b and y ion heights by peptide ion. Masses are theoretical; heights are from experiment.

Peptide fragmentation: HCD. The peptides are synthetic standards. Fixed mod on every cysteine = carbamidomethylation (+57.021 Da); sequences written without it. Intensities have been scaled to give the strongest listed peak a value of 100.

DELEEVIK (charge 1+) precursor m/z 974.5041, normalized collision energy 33
• 147.113 → 19 y1+;
• 245.077 → 68 b2+;
• 260.197 → 30 y2+;
• 358.161 → 82 b3+;
• 359.265 → 31 y3+;
• 487.203 → 73 b4+;
• 488.308 → 27 y4+;
• 616.246 → 100 b5+;
• 617.350 → 14 y5+;
• 715.314 → 35 b6+;
• 730.435 → 10 y6+;
• 828.399 → 3 b7+;
• 859.477 → 6 y7+

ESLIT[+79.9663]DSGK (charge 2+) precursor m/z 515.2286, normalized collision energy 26
• 147.113 → 11 y1+;
• 204.134 → 9 y2+;
• 217.082 → 21 b2+;
• 291.166 → 31 y3+;
• 330.166 → 12 b3+;
• 350.649 → 28 y6++;
• 406.193 → 26 y4+;
• 407.191 → 45 y7++;
• 443.250 → 3 b4+;
• 450.707 → 8 y8++;
• 587.207 → 100 y5+;
• 700.291 → 52 y6+;
• 813.375 → 38 y7+;
• 900.407 → 13 y8+

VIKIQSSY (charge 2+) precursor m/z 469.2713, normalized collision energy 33
• 182.081 → 100 y1+;
• 213.160 → 16 b2+;
• 269.113 → 25 y2+;
• 335.218 → 1 b6++;
• 341.255 → 4 b3+;
• 356.145 → 4 y3+;
• 454.339 → 9 b4+;
• 484.204 → 10 y4+;
• 582.397 → 3 b5+;
• 597.288 → 3 y5+;
• 669.429 → 4 b6+;
• 725.383 → 61 y6+;
• 756.461 → 3 b7+;
• 838.467 → 16 y7+

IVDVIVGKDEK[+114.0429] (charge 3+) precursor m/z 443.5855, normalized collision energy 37
• 213.160 → 60 b2+;
• 261.156 → 36 y1+;
• 317.164 → 3 y4++;
• 328.187 → 87 b3+;
• 390.198 → 16 y2+;
• 427.255 → 23 b4+;
• 505.225 → 26 y3+;
• 633.320 → 99 y4+;
• 690.342 → 100 y5+;
• 789.410 → 73 y6+;
• 902.494 → 19 y7+

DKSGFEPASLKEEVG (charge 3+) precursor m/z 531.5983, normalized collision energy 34
• 175.108 → 19 y2+;
• 244.129 → 25 b2+;
• 268.129 → 4 b5++;
• 331.161 → 10 b3+;
• 332.650 → 9 b6++;
• 381.177 → 9 b7++;
• 388.183 → 10 b4+;
• 460.211 → 2 b9++;
• 465.251 → 31 y9++;
• 535.251 → 40 b5+;
• 561.288 → 31 y5+;
• 645.322 → 9 b12++;
• 664.294 → 100 b6+;
• 674.372 → 13 y6+;
• 709.844 → 19 b13++;
• 739.380 → 1 y14++;
• 759.378 → 1 b14++;
• 761.404 → 38 y7+;
• 832.441 → 19 y8+;
• 919.416 → 6 b9+;
• 929.494 → 13 y9+;
• 1032.500 → 10 b10+;
• 1160.595 → 2 b11+

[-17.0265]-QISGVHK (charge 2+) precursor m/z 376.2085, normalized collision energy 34
• 147.113 → 27 y1+;
• 220.634 → 6 y4++;
• 225.123 → 17 b2+;
• 264.150 → 47 y5++;
• 284.172 → 100 y2+;
• 312.155 → 17 b3+;
• 320.692 → 2 y6++;
• 369.177 → 7 b4+;
• 383.240 → 16 y3+;
• 440.262 → 54 y4+;
• 527.294 → 93 y5+;
• 605.304 → 1 b6+